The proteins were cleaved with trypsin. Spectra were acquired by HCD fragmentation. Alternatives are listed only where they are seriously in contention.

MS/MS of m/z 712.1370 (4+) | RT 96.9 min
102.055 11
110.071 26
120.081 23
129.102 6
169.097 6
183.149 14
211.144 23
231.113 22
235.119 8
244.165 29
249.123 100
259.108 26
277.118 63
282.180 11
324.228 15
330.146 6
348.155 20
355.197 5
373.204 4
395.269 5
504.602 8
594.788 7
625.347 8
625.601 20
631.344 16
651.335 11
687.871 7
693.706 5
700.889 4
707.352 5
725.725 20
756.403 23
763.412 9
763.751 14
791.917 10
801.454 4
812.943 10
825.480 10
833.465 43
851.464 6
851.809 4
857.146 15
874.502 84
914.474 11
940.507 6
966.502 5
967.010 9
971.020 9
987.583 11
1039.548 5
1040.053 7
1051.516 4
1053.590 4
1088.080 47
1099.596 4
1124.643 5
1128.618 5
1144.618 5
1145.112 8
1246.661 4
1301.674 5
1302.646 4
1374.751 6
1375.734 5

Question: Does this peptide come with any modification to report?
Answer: Yes. Modification list: acetylation on the N-terminus.

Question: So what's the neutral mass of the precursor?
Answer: First m/z − 1.00728, then × 4: 2844.519 Da.

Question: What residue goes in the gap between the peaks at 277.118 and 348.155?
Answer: With a residue mass of 71.037, alanine (A) matches the gap of 71.037.

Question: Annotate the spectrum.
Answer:
102.055 → a1
110.071 → imm(H)
120.081 → imm(F)
129.102 → y1-H2O
169.097 → internal-AP
183.149 → internal-PI-CO
211.144 → internal-PI
235.119 → internal-PH
244.165 → y2
249.123 → a2
259.108 → b2-H2O
277.118 → b2
282.180 → internal-API
324.228 → internal-PIL
330.146 → b3-H2O
348.155 → b3
355.197 → y3-H2O
373.204 → y3
625.347 → y21^4+
625.601 → y21^4+ iso1
631.344 → internal-PYIKE
725.725 → y18^3+
763.412 → y19^3+
763.751 → y19^3+ iso1
833.465 → y21^3+
857.146 → y22^3+
874.502 → y7
914.474 → y15^2+
971.020 → y16^2+
987.583 → y8
1039.548 → y17^2+
1040.053 → y17^2+ iso1
1088.080 → y18^2+
1124.643 → y9
1144.618 → y19^2+
1145.112 → y19^2+ iso1
1301.674 → b22^2+

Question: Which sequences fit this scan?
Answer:
* (+42.01)-SFAPILPHLAEEVFQHIPYIKEPK (almost certain, 99%)